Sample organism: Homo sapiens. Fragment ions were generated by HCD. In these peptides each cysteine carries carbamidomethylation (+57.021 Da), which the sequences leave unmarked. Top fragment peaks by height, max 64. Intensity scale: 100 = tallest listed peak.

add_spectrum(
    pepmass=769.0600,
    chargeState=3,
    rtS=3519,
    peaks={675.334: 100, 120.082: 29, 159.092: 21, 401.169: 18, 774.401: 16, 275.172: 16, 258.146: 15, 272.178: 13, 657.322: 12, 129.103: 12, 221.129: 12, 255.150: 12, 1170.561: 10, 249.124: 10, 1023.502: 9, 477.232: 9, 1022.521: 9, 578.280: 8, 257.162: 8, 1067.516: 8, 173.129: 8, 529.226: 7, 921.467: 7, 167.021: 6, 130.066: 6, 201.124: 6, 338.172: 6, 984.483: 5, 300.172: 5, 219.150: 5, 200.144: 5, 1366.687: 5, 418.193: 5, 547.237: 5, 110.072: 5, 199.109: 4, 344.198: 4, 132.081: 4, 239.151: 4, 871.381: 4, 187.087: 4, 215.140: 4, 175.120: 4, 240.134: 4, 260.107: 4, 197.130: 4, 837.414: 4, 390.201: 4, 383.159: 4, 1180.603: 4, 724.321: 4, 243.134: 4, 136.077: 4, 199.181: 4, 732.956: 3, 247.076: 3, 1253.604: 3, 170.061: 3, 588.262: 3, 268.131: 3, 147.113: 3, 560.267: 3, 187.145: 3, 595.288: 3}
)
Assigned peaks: 147.113 y1 +K, 275.172 y2 +Q, 390.201 y3 +D, 477.232 y4 +S, 578.280 y5 +T, 675.334 y6 +P, 338.172 y6^2, 774.401 y7 +V, 921.467 y8 +F, 1022.521 y9 +T, 300.172 b2 +WL, 1023.502 b9, 1170.561 b10 +F, 129.103 y1-H2O, 257.162 y2-H2O, 258.146 y2-NH3, 560.267 y5-H2O, 657.322 y6-H2O, 1366.687 b12-H2O, 272.178 a2, 173.129 internal LS-CO, 187.145 internal LT-CO, 197.130 internal VP, 199.109 internal PT, 201.124 internal LS, 215.140 internal LT, 221.129 internal TF-CO, 249.124 internal TF, 344.198 internal FVP, 401.169 internal PTSD, 529.226 internal PTSDQ, 110.072 imm. H, 120.082 imm. F, 159.092 imm. W
Rank 1: WLSVGHVDEFLTFVPTSDQK, very high, 99%
Mods: none | Monoisotopic mass: 2304.1426 Da | From protein: Protein-arginine deiminase type-1 (PADI1, Q9ULC6) | Location: 467-486 | Organism: Homo sapiens | Neutral mass: 2304.158 Da | Order not shown by the fragments: W1-L2, S3-E9